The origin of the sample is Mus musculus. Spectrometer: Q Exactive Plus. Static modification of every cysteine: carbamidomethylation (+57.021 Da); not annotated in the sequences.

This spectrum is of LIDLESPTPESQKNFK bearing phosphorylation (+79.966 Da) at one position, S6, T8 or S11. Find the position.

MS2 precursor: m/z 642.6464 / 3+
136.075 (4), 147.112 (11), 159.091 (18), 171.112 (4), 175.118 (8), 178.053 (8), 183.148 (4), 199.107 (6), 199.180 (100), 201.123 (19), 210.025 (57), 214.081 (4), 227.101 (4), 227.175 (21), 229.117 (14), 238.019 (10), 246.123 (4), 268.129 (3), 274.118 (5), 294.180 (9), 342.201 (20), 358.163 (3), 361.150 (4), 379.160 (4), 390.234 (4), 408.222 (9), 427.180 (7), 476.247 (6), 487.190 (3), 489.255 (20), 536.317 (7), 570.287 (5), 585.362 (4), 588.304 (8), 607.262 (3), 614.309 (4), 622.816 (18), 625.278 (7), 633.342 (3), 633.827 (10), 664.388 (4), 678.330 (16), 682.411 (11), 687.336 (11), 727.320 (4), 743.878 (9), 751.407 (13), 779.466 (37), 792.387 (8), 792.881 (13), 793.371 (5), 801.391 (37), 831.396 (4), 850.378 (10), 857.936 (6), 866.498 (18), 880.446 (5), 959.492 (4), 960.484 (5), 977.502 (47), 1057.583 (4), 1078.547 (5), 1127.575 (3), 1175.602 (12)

The ions y10^2 at 588.304, y9 at 1078.547 and y10 at 1175.602 fit S6 and not T8. It is S6, and not S11, that fits y8^2 at 489.255, y6 at 751.407 and y8 at 977.502. Localized to S6: LIDLES(+79.97)PTPESQKNFK.

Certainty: 99%
Identified fragments: 147.112 (y1) | 171.112 (internal PT-28) | 199.107 (internal PT) | 199.180 (a2) | 201.123 (internal ID-28) | 227.101 (internal PE) | 227.175 (b2) | 229.117 (internal ID) | 294.180 (y2) | 342.201 (b3) | 358.163 (internal DLE) | 408.222 (y3) | 489.255 (y8^2) | 536.317 (y4) | 570.287 (internal PESQK) | 588.304 (y10^2) | 622.816 (y11-98^2) | 687.336 (y12-98^2) | 727.320 (y12-18^2) | 743.878 (y13-98^2) | 751.407 (y6) | 801.391 (y14-98^2) | 850.378 (y14^2) | 857.936 (y15-98^2) | 880.446 (y7) | 959.492 (y8-18) | 960.484 (y8-17) | 977.502 (y8) | 1078.547 (y9) | 1175.602 (y10)